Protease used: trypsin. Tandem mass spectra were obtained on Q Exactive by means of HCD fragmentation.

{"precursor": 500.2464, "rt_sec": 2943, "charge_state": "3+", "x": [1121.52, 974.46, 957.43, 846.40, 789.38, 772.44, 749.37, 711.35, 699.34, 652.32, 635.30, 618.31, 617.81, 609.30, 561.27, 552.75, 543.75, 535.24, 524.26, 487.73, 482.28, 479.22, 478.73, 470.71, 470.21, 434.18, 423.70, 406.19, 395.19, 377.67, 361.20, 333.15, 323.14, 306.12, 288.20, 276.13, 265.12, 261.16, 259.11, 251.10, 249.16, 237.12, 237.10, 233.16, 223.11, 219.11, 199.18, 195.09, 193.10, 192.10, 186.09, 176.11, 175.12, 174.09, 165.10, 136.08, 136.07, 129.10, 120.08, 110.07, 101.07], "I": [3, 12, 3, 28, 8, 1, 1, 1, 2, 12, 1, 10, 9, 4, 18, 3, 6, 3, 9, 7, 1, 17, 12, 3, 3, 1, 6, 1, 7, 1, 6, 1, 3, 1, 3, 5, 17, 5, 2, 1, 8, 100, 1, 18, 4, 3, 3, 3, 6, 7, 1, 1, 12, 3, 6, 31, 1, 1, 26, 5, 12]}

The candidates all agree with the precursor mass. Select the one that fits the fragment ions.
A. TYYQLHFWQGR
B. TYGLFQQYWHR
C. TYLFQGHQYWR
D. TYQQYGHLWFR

Option C, TYLFQGHQYWR.

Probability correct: 99%
Peak assignments: 101.07 Q immonium, 110.07 H immonium, 120.08 F immonium, 136.08 Y immonium, 175.12 y1, 186.09 internal QG, 195.09 internal GH, 233.16 internal LF-28, 237.12 a2, 261.16 internal LF, 265.12 b2, 276.13 internal FQ, 323.14 internal QGH, 333.15 internal FQG, 361.20 y2, 395.19 y5^2, 423.70 y6^2, 470.21 internal FQGH, 479.22 y7-17^2, 487.73 y7^2, 524.26 y3, 552.75 y8-17^2, 561.27 y8^2, 609.30 y9-17^2, 617.81 y9^2, 618.31 y9^2 iso1, 635.30 y4-17, 652.32 y4, 699.34 y10^2, 789.38 y5, 846.40 y6, 957.43 y7-17, 974.46 y7, 1121.52 y8